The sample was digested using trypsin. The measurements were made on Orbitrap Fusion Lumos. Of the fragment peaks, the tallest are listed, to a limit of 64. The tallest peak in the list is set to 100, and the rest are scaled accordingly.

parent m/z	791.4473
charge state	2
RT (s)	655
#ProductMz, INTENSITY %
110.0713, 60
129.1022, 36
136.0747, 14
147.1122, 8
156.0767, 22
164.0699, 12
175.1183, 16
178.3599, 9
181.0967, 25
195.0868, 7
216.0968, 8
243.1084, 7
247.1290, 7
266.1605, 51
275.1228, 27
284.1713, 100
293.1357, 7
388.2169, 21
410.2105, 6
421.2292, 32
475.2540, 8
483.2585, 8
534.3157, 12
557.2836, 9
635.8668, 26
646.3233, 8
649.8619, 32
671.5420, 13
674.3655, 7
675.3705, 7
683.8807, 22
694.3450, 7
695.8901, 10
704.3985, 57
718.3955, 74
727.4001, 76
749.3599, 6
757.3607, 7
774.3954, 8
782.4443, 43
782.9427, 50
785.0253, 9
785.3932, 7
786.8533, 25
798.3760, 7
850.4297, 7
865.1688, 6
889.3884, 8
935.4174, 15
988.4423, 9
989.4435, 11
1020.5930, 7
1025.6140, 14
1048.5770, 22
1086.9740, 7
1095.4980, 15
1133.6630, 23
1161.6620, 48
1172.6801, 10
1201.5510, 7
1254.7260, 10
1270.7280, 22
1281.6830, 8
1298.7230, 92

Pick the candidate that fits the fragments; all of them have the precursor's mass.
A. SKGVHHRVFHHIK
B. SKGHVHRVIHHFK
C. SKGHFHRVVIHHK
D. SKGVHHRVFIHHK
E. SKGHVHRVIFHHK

C

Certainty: 98%
Fragment ions: 110.07 = imm(H); 129.10 = y1-H2O+; 147.11 = y1+; 195.09 = internal-GH; 247.13 = internal-HH-CO; 266.16 = y2-H2O+; 275.12 = internal-HH; 284.17 = y2+; 410.21 = b4+; 421.23 = y3+; 475.25 = b8++; 534.32 = y4+; 557.28 = b5+; 649.86 = b11++; 675.37 = y11-NH3++; 683.88 = y11++; 694.35 = b6+; 718.40 = b12++; 782.44 = precursor-H2O++; 782.94 = precursor-NH3++; 850.43 = b7+; 1025.61 = y8+; 1048.58 = b9+; 1133.66 = a10+; 1161.66 = b10+; 1172.68 = y9+; 1270.73 = a11+; 1281.68 = b11-NH3+; 1298.72 = b11+